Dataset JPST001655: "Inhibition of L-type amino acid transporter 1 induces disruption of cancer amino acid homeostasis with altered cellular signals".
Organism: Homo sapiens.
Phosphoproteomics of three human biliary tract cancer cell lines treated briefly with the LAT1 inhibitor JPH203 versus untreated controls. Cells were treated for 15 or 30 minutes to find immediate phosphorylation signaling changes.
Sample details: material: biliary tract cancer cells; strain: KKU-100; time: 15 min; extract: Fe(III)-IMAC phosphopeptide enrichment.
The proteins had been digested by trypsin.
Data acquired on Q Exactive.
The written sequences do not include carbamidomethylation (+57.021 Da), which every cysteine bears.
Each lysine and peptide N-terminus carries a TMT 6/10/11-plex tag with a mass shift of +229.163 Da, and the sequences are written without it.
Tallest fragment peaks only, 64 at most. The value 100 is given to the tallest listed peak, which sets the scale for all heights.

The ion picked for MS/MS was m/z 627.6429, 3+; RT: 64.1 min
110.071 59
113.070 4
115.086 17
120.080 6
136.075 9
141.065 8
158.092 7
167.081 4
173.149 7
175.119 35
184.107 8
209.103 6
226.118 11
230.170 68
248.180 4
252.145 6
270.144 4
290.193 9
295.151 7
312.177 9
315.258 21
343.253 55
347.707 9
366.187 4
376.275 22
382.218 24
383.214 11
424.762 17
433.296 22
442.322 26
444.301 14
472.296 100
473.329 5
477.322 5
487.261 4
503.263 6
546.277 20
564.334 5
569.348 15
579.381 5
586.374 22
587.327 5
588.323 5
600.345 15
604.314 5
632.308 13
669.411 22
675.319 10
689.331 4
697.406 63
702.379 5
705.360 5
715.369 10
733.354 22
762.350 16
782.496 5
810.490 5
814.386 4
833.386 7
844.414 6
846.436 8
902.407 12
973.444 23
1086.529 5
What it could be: {"LEPQIAS[+79.9663]ASEYAHR": "near certain"}
Theoretical neutral mass: 1879.9032 Da
Mass error: +1.9 ppm
Share of listed intensity explained: 63%
Bonds covered: 12 of 13
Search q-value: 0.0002
Observed mass: 1879.907 Da
Marked peaks:
  175.12 y1
  312.18 y2
  383.21 y3
  546.28 y4
  675.32 y5
  762.35 y6
  833.39 y7
  343.25 b1
  472.30 b2
  569.35 b3
  697.41 b4
  810.49 b5
  158.09 y1-17
  295.15 y2-17
  366.19 y3-17
  902.41 y8-98
  973.44 y9-98
  1086.53 y10-98
  315.26 a1
  444.30 a2
  669.41 a4
  782.50 a5
  209.10 int AH
  226.12 int PQ
  110.07 imm(H)
  136.08 imm(Y)
  230.17 cleaved tag